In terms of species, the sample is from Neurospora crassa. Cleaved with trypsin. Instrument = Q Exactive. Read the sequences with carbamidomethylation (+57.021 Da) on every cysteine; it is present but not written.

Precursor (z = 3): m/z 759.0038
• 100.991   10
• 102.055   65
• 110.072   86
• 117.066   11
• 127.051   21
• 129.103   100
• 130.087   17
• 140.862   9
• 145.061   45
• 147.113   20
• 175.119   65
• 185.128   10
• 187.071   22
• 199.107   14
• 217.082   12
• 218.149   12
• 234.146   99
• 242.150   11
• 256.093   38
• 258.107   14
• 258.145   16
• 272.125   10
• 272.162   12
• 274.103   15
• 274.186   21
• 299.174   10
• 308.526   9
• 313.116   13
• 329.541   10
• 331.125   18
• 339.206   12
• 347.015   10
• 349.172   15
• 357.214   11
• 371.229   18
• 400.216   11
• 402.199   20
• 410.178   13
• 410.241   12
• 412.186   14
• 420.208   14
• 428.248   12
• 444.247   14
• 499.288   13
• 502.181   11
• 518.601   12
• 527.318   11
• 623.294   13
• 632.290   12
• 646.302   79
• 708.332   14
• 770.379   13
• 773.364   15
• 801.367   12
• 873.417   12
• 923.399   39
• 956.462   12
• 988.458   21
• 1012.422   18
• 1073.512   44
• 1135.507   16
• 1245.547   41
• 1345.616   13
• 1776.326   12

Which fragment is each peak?
147.11 (y1), 234.15 (y2), 349.17 (y3), 420.21 (y4), 646.30 (y6), 1073.51 (y10), 1245.55 (y12), 623.29 (y12²⁺), 708.33 (y14²⁺), 801.37 (y16²⁺), 923.40 (y18²⁺), 145.06 (b2), 274.10 (b3), 331.13 (b4), 129.10 (y1-H2O), 130.09 (y1-NH3), 402.20 (y4-H2O), 956.46 (y9-H2O), 127.05 (b2-H2O), 256.09 (b3-H2O), 313.12 (b4-H2O), 412.19 (b5-H2O), 1012.42 (b11-H2O), 117.07 (a2), 187.07 (int EG), 217.08 (int SE), 258.11 (int GEA), 272.13 (int GVD), 102.06 (imm E)

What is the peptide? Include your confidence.
GSEGVDEGEAVGDVGRDPEADSK (confident, 99%)